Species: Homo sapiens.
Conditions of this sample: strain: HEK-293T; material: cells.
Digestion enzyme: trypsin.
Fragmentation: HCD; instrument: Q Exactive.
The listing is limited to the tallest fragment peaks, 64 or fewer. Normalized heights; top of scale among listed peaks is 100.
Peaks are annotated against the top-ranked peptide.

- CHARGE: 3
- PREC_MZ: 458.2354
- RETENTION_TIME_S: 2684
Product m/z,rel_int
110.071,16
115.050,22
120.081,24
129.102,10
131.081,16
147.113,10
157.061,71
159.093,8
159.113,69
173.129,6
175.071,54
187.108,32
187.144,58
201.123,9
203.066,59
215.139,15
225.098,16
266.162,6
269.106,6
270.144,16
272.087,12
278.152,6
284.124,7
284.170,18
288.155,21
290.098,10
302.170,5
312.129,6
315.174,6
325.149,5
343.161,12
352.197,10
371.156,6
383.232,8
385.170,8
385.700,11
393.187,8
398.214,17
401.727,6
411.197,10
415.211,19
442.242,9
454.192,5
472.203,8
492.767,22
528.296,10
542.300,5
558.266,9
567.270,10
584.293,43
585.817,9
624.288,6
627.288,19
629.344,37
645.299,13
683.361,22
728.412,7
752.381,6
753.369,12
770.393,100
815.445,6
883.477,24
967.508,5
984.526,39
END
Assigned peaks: {"110.071": "immonium H", "129.102": "y1-18", "147.113": "y1", "159.093": "immonium W", "159.113": "SV-28 internal", "173.129": "VT-28 internal", "175.071": "a2", "187.108": "SV internal", "187.144": "TI-28 internal", "201.123": "VT internal", "203.066": "b2", "215.139": "TI internal", "266.162": "y2-18", "270.144": "SVT-18 internal", "272.087": "b3-18", "284.170": "y2", "288.155": "SVT internal", "290.098": "b3", "302.170": "TIS internal", "371.156": "b4-18", "385.700": "y6^2", "398.214": "y3", "442.242": "y7^2", "472.203": "b5-18", "492.767": "y8^2", "542.300": "y9^2", "567.270": "y4-17", "584.293": "y4", "585.817": "y10^2", "683.361": "y5", "752.381": "y6-18", "753.369": "y6-17", "770.393": "y6", "883.477": "y7", "984.526": "y8"}
First choice: SDSVTISVWNHK
Confidence: firm
Mods: none
Monoisotopic mass: 1371.6783 Da
Precursor error: +4.4 ppm
Share of listed intensity explained: 67%
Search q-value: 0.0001
Protein: E3 ubiquitin-protein ligase SMURF2 (SMURF2, Q9HAU4)
Protein positions: 72-83
Precursor neutral mass: 1371.684 Da
Order not shown by the fragments: S1-D2